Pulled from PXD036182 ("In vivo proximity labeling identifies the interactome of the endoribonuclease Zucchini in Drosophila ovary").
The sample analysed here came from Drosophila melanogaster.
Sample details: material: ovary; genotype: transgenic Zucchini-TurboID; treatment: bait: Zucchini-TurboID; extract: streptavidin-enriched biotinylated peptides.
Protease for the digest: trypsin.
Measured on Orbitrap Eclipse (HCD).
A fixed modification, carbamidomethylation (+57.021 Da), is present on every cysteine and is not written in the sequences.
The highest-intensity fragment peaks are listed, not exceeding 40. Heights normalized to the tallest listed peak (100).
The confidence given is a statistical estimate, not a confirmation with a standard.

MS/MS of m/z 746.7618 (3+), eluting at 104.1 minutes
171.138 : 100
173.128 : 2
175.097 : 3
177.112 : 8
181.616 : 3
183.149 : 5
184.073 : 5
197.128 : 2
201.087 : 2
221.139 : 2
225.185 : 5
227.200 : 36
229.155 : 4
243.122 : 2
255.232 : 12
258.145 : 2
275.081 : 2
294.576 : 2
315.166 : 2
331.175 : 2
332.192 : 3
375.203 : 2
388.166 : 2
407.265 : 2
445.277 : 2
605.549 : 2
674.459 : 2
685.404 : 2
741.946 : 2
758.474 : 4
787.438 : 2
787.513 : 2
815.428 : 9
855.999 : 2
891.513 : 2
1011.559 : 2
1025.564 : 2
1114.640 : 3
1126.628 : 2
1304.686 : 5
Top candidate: LPLDYVNPLVNELSILLQGK (90%)
Modifications: none; Molecular formula: C104H172N24O30; Monoisotopic mass: 2237.2671 Da; Share of listed intensity explained: 13%; Bond coverage: 6 of 19; Source protein: RE25260p (CG2396, Q8SXT6); Location: 462-481; Taxon: Drosophila melanogaster; Observed mass: 2237.264 Da; Residues the ladder does not order: L1-N7, P8-L9, N11-L13, S14-L16, Q18-K20
Marked peaks: 183.149 = a(2); 315.166 = y(3)-NH3; 332.192 = y(3); 445.277 = y(4); 758.474 = y(7); 787.438 = a(7); 815.428 = b(7); 891.513 = y(16)-H2O 2+; 1025.564 = b(9); 1114.640 = y(10)